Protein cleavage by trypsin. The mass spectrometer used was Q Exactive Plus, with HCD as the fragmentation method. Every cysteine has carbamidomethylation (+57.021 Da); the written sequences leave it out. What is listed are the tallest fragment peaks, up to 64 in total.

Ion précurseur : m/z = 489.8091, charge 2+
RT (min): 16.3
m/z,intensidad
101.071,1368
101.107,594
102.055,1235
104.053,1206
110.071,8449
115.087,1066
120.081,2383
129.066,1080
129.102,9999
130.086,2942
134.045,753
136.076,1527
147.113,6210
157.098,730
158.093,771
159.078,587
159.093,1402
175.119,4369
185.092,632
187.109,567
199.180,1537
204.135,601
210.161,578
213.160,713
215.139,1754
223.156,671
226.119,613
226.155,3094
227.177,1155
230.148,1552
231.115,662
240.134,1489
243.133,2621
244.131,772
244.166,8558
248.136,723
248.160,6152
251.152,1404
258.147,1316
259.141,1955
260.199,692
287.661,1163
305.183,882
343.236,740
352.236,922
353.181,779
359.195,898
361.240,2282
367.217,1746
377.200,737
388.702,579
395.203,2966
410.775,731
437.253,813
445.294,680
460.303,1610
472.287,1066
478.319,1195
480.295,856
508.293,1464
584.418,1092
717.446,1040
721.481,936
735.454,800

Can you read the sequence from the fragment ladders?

Precursor m/z = 489.8091, charge = 2+, neutral mass = 977.604 Da.

Series: y; read from: C-terminus; start: water plus a proton (19.018):
y1 147.113: +128.095 = K
y2 244.166: +97.053 = P
y3 343.236: +99.070 = V
y5 584.418: +241.182 = perhaps K + L/I (order unknown)
y6 721.481: +137.063 = H
Last y -> MH+ (whole peptide): 257.13 = perhaps A + W, or E + K, or R + T (order unknown)

b series (read from the N-terminus; start 1.007, a proton):
b2 159.078: +158.071 = perhaps A + S, or G + T (order unknown)
b3 258.147: +99.069 = V
b4 395.203: +137.056 = H
b5 508.293: +113.090 = L/I
b7 735.454: +227.161 = perhaps K + V (order unknown)
From the last b ion up to MH+ less water: 225.15 = perhaps K + P (order unknown)

Across the two ladders, b 508.293 to the complement of y 343.236: 128.09 = K

These steps get as far as <gap 158.071>VHLKVPK, leaving the gaps open. Read L as L or I.

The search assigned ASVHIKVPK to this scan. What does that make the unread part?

158.071 = AS (calculated 158.069)
Whole peptide: calculated 977.602 Da, measured 977.604.

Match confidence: firm
Peak labels:
ion	m/z
Imm-K	101.11
Imm-H	110.07
y1-H2O	129.10
y1-NH3	130.09
y1	147.11
b2	159.08
y2-H2O	226.16
a3	230.15
b3-H2O	240.13
y2	244.17
b3	258.15
y3	343.24
y6^2+	361.24
b4-H2O	377.20
b4	395.20
y7^2+	410.78
int. SVHI	437.25
y8-H2O^2+	445.29
int. VHIK	478.32
a5	480.30
b5	508.29
y5	584.42
b7-H2O	717.45
y6	721.48
b7	735.45